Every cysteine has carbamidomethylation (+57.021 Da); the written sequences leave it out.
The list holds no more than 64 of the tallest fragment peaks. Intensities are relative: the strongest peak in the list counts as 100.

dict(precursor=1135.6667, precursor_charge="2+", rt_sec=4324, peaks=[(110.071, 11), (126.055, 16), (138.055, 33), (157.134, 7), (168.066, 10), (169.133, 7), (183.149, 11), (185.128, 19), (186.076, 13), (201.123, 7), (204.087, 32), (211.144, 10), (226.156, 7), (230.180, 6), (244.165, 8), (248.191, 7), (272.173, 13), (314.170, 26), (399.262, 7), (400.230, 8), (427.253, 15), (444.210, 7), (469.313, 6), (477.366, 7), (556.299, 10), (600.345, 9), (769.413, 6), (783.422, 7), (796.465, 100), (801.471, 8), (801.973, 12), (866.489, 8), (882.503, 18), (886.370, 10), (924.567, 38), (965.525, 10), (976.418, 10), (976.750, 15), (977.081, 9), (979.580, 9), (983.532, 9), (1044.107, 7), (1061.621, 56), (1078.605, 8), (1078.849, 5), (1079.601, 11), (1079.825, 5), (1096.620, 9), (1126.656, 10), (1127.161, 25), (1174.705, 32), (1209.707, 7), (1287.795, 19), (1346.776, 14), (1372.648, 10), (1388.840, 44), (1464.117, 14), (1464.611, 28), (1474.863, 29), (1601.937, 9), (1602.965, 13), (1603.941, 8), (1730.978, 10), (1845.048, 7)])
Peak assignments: {"796.47": "y7", "1061.62": "y9", "1388.84": "y12", "924.57": "y8", "1174.71": "y10", "1474.86": "b13", "314.17": "b3", "1127.16": "parent-NH3²⁺", "1287.80": "y11", "185.13": "b2", "882.50": "b8", "427.25": "b4", "1346.78": "b12", "272.17": "y2", "801.97": "y14²⁺ M+1", "110.07": "imm. H", "1079.60": "b10-NH3", "1730.98": "y15", "965.53": "b9-H2O", "1126.66": "parent-H2O²⁺", "1601.94": "y14", "983.53": "b9", "600.35": "y5", "1096.62": "b10", "400.23": "y3", "1078.61": "b10-H2O", "801.47": "y14²⁺", "783.42": "b7", "201.12": "int VT", "226.16": "int KP", "399.26": "a4", "157.13": "a2", "444.21": "int ENVT", "1209.71": "b11"}
Proposed sequence: IAELLENVTLIHKPVSLQPR - 0.99
Modified residues: none
Molecular formula: C103H176N28O29
Error: +1.3 ppm
Matched intensity: 65%
Cleavages seen: 15 of 19
From protein: Ubiquitin carboxyl-terminal hydrolase 10 (USP10, Q14694)
Residues: 396-415
Residues the ladder does not order: I1-A2, P14-V15, S16-L17, P19-R20

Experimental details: Sample source (organism): Homo sapiens. Digest: trypsin. Fragmentation | HCD.